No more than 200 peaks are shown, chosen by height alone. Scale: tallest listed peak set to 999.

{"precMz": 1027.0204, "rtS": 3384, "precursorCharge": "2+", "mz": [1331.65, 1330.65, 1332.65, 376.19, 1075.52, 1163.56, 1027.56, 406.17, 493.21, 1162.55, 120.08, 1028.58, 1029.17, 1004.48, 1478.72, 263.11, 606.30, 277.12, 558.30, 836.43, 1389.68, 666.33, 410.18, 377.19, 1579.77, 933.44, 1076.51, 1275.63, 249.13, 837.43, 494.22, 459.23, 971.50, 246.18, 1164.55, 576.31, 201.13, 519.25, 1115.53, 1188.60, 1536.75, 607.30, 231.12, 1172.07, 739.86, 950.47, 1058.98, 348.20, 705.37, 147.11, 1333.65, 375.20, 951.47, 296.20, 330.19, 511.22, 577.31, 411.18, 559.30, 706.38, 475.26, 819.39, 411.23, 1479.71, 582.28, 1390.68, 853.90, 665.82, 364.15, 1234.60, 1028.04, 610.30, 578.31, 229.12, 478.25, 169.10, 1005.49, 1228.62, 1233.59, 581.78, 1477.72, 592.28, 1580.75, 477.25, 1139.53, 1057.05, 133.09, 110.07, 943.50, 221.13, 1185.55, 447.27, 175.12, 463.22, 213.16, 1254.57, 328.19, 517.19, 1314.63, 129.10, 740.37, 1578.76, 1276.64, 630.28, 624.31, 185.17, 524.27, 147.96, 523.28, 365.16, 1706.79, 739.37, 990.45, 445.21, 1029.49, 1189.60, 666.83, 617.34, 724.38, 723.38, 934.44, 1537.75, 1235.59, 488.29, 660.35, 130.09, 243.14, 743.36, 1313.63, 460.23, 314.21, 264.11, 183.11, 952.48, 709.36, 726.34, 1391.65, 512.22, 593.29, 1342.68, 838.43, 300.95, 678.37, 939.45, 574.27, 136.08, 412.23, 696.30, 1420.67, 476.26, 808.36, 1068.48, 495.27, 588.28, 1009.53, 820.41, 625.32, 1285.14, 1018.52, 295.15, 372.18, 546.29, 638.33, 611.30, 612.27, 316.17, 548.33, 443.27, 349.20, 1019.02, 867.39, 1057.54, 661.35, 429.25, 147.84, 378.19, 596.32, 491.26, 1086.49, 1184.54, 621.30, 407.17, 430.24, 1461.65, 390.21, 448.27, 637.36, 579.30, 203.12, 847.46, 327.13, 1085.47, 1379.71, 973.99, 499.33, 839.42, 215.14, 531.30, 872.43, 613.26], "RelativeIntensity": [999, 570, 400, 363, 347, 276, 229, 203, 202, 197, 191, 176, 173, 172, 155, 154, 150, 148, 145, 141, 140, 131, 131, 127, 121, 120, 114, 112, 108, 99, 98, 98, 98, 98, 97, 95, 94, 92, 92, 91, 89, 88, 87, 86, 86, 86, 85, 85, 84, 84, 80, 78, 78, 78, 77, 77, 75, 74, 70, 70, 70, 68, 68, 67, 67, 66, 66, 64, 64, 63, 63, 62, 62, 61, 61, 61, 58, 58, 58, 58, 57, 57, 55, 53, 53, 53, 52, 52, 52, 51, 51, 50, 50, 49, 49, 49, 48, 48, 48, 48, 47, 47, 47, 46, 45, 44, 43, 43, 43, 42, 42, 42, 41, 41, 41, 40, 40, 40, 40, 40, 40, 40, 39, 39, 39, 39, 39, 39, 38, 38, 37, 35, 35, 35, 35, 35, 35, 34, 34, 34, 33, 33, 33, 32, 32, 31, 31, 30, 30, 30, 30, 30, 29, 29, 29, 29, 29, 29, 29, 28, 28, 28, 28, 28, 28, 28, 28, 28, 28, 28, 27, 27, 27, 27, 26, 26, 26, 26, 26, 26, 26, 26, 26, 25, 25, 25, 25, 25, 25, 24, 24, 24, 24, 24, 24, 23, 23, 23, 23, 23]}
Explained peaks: 147.11 -> y(1); 246.18 -> y(2); 739.37 -> y(6); 836.43 -> y(7); 950.47 -> y(8); 1162.55 -> y(10); 581.78 -> y(10)++; 1233.59 -> y(11); 1330.65 -> y(12); 665.82 -> y(12)++; 1477.72 -> y(13); 1578.76 -> y(14); 839.42 -> y(15)++; 263.11 -> b(2); 376.19 -> b(3); 475.26 -> b(4); 576.31 -> b(5); 723.38 -> b(6); 129.10 -> y(1)-H2O; 130.09 -> y(1)-NH3; 819.39 -> y(7)-NH3; 933.44 -> y(8)-NH3; 558.30 -> b(5)-H2O; 705.37 -> b(6)-H2O; 348.20 -> a(3); 447.27 -> a(4); 296.20 -> internal-IVT-H2O; 314.21 -> internal-IVT; 316.17 -> internal-FPA; 327.13 -> internal-PDN; 328.19 -> internal-DIV; 511.22 -> internal-PDNPS; 592.28 -> internal-PAPDNP; 120.08 -> Imm-F; 136.08 -> Imm-Y; 264.11 -> b(2) 13C; 349.20 -> a(3) 13C; 377.19 -> b(3) 13C; 448.27 -> a(4) 13C; 476.26 -> b(4) 13C; 512.22 -> internal-PDNPS 13C; 559.30 -> b(5)-H2O 13C; 577.31 -> b(5) 13C; 582.28 -> y(10)++ 13C; 593.29 -> internal-PAPDNP 13C; 706.38 -> b(6)-H2O 13C; 837.43 -> y(7) 13C; 838.43 -> y(7) 13C2; 934.44 -> y(8)-NH3 13C; 951.47 -> y(8) 13C; 952.48 -> y(8) 13C2; 1163.56 -> y(10) 13C; 1164.55 -> y(10) 13C2; 1234.60 -> y(11) 13C; 1235.59 -> y(11) 13C2
Peptide: FDIVTFPAPDNPSENYVK [90%]
Formula: C95H137N21O30
Precursor error: +20.6 ppm
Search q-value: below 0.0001
Protein: Signal peptidase I (lepB, A0A2R8A1E7)
Location: 75-92
Precursor neutral mass: 2052.026 Da
Likely interfering peptide: FEELFNSIAANSDEIAER, 2+, precursor 1028.00. Ions: 175.12 -> y(1); 277.12 -> b(2); 375.20 -> y(3); 406.17 -> b(3); 488.29 -> y(4); 519.25 -> b(4); 617.34 -> y(5); 666.33 -> b(5); 867.39 -> b(7); 1004.48 -> y(9); 1075.52 -> y(10); 1188.60 -> y(11); 1275.63 -> y(12); 1389.68 -> y(13); 1536.75 -> y(14)

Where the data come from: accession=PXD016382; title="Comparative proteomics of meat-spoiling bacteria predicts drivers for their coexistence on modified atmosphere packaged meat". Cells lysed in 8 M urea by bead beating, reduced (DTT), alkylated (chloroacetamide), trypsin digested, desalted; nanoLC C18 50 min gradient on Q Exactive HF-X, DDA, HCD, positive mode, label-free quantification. Experimental condition: material: bacterial cells; medium: meat simulation medium; time: exponential growth phase. Digested with trypsin. The peptide ions were fragmented by HCD; the mass spectrometer was Q Exactive HF-X.